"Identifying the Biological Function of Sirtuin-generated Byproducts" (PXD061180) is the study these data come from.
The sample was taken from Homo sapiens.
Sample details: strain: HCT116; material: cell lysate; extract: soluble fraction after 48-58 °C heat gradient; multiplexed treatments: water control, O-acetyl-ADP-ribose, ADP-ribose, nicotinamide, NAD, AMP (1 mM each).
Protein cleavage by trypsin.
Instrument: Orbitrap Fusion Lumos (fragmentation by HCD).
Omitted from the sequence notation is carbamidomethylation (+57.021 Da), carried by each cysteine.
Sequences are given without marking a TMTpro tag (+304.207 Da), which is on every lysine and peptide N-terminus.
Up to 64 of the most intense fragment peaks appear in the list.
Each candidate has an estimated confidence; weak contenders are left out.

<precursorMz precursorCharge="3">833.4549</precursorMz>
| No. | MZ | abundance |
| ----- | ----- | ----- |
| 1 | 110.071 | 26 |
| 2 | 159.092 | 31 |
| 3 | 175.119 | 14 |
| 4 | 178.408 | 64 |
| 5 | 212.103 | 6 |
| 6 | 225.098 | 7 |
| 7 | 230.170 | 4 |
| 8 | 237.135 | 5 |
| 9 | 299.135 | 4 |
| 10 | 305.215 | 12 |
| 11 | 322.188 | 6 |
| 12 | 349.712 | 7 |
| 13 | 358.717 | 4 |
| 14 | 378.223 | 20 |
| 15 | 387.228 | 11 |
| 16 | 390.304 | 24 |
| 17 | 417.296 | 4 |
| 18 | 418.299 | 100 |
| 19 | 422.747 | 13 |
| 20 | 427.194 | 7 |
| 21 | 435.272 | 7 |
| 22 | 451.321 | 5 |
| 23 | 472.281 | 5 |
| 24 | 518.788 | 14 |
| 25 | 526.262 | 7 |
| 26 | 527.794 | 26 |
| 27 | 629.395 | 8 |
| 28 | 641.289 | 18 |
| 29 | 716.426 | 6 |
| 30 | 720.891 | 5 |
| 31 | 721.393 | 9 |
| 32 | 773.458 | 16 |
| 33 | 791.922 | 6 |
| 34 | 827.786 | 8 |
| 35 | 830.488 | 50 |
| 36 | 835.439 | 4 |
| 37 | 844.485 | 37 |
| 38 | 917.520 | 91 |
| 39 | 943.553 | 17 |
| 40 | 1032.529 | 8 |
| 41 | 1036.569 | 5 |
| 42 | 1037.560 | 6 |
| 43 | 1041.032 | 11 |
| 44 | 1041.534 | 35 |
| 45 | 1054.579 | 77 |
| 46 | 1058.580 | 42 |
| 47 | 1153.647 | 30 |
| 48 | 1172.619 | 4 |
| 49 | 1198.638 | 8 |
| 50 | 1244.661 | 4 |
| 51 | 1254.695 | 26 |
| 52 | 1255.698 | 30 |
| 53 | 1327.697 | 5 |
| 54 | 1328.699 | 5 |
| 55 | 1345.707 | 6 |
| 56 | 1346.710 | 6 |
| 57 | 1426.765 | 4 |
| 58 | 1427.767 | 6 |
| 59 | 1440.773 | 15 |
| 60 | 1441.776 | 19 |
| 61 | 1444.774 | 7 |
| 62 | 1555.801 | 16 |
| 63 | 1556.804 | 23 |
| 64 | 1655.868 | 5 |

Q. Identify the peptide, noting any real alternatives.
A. IPNSGAVDWTVHSGPQLLFR
Est. probability: 99%
Next best: none

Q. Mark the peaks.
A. 418.299 is b1, 917.520 is y8, 1054.579 is y9, 830.488 is y7, 1058.580 is b8, 844.485 is b6, 159.092 is Imm-W, 1153.647 is y10, 1255.698 is y11+i, 1254.695 is y11, 110.071 is Imm-H, 527.794 is y9^2, 390.304 is a1, 1556.804 is y13+i, 1441.776 is y12+i, 943.553 is b7, 1555.801 is y13, 1440.773 is y12, 518.788 is y9-18^2, 175.119 is y1, 305.215 is tag ion, 1041.032 is y19^2, 721.393 is y12^2+i, 629.395 is b3, 827.786 is prec-17^3, 225.098 is internal HS, 1444.774 is b11, 427.194 is internal PNSGA, 435.272 is y3, 526.262 is internal PNSGAV, 1346.710 is b10+i, 212.103 is internal PN, 1345.707 is b10, 716.426 is b4, 1037.560 is y9-17, 1427.767 is b11-18+i, 322.188 is y2, 1328.699 is b10-18+i, 720.891 is y12^2, 1327.697 is b10-18, 237.135 is internal VH, 1036.569 is y9-18, 1426.765 is b11-18, 1244.661 is b9, 299.135 is internal PNS

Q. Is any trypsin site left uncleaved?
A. Missed cleavages: none.

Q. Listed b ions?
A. b1, b3, b4, b6, b7, b8, b9, b10 and b11.